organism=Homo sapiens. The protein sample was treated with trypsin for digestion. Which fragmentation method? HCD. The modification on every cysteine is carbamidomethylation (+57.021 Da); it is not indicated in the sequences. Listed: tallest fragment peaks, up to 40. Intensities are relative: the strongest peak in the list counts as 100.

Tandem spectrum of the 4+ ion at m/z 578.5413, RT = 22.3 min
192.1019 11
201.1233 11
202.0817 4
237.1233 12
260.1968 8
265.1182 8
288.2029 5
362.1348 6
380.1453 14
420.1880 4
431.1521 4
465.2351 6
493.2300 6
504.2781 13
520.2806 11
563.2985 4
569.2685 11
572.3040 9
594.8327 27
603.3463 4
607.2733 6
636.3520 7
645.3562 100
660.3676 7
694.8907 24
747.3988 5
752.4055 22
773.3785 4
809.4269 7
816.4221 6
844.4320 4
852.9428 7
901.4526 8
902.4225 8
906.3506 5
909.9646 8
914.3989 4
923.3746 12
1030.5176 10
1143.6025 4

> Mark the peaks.
260.1968 y2 +LK, 594.8327 y10^2, 645.3562 y11^2 +T, 694.8907 y12^2 +V, 752.4055 y13^2 +D, 809.4269 y14^2 +N, 852.9428 y15^2 +S, 909.9646 y16^2 +N, 265.1182 b2 +YT, 380.1453 b3 +D, 493.2300 b4 +L, 607.2733 b5 +N, 923.3746 b8 +SND, 636.3520 y11-18^2, 901.4526 y16-17^2, 362.1348 b3-18, 906.3506 b8-17, 237.1233 a2, 465.2351 a4, 201.1233 VT internal, 202.0817 NS internal, 431.1521 NSND internal

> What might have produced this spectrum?
#1 YTDLNSNDVTGLRESEEKLK, 99%

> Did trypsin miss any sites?
missed=2; after R13 and K18.